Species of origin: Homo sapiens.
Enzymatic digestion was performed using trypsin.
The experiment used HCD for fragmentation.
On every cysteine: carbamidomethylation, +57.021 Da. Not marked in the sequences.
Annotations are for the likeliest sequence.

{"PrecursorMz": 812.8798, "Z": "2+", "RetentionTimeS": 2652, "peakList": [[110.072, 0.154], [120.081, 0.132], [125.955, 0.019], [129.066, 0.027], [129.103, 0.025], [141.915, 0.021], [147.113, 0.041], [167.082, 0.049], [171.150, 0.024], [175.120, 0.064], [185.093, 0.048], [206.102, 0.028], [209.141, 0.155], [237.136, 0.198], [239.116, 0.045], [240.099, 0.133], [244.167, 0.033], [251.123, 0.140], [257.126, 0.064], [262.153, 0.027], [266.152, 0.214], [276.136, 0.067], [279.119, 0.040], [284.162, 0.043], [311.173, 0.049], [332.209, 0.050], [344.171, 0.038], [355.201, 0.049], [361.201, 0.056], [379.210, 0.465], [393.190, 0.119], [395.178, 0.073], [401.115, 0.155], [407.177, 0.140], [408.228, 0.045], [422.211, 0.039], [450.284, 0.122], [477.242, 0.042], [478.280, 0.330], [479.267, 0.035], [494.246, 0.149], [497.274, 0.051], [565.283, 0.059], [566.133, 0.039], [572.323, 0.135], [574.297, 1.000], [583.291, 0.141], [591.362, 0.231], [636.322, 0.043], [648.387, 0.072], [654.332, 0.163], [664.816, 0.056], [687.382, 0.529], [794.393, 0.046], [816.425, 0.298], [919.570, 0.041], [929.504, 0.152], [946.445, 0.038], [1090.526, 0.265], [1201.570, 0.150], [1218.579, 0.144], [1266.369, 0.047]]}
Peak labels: 175.12 -> y(1), 262.15 -> y(2), 477.24 -> y(4), 574.30 -> y(5), 687.38 -> y(6), 816.43 -> y(7), 929.50 -> y(8), 1218.58 -> y(10), 279.12 -> b(2), 407.18 -> b(3), 1201.57 -> y(10)-NH3, 664.82 -> y(11)-H2O^2+, 251.12 -> a(2), 120.08 -> imm. F
Candidates, best first:
1. MFQQ[Deamidated]CLELPSQSR	0.99
Error: +4.0 ppm
Explained intensity: 39%
Bonds covered: 9 of 12
From protein: Nck-associated protein 1 (NCKAP1, Q9Y2A7)